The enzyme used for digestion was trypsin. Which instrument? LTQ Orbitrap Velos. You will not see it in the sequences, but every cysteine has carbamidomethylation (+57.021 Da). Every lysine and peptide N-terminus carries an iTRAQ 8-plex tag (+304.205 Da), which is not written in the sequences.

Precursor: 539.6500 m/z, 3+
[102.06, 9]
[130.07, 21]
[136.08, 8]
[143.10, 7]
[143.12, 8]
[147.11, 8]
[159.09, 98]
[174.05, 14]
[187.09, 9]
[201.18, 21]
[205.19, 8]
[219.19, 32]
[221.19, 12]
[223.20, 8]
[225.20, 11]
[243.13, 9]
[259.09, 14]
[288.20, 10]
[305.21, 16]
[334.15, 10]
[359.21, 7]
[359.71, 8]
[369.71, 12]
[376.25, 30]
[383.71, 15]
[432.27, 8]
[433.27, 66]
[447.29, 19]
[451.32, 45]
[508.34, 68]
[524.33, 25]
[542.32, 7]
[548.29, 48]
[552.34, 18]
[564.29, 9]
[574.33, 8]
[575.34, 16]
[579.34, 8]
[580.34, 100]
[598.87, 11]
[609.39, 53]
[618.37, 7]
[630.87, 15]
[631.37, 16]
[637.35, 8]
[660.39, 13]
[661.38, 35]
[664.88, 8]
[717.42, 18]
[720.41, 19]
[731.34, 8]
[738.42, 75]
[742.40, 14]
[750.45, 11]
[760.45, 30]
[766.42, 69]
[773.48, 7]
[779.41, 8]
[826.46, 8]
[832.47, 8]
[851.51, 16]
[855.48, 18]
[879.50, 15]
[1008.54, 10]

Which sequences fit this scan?
1. QFWIETGK (99%)

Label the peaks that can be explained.
102.06 -> immonium E | 159.09 -> immonium W | 243.13 -> internal IE | 305.21 -> whole tag | 334.15 -> internal FW | 369.71 -> y4^2 | 433.27 -> b1 | 451.32 -> y1 | 508.34 -> y2 | 552.34 -> a2 | 580.34 -> b2 | 609.39 -> y3 | 720.41 -> y4-H2O | 738.42 -> y4 | 766.42 -> b3 | 851.51 -> y5 | 879.50 -> b4 | 1008.54 -> b5

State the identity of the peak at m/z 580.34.
At m/z 580.34: b2, corresponding to the first 2 residues (QF), charge 1+.

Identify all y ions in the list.
y1, y2, y3, y4 and y5.

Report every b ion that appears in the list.
b1, b2, b3, b4 and b5.